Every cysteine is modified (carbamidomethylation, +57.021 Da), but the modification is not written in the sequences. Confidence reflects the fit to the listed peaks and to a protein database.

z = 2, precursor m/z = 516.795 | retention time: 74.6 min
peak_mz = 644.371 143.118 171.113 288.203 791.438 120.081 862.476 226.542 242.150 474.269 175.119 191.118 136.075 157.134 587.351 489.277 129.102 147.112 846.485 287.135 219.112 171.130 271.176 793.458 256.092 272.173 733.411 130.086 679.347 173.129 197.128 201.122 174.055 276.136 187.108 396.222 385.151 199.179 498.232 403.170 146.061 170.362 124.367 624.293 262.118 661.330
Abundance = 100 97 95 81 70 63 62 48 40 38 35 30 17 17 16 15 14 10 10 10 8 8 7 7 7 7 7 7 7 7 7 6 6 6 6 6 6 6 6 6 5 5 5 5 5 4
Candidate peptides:
#1 GLAFGLGIER (confidence 99%)
Calculated mass: 1031.5764 Da
Intensity explained: 66%
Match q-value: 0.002
Protein match: Phenylalanine--tRNA ligase alpha subunit (pheS, A0ABX5QR74)
Protein positions: 296-305
Neutral mass: 1031.575 Da
Residues the ladder does not order: G1-L2, G7-E9
Fragment annotation: 175.119 = y1 +R, 474.269 = y4 +GIE, 587.351 = y5 +L, 644.371 = y6 +G, 791.438 = y7 +F, 396.222 = y7^2+, 862.476 = y8 +A, 171.113 = b2 +GL, 242.150 = b3 +A, 287.135 = y2-17, 143.118 = a2, 191.118 = internal AF-28, 219.112 = internal AF, 276.136 = internal AFG, 120.081 = F immonium

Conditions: The sample was sourced from Fervidobacterium changbaicum. Recorded for this sample: strain: CBS-1; genome: CP026721. enzyme=trypsin. Measured on Orbitrap Exploris 480.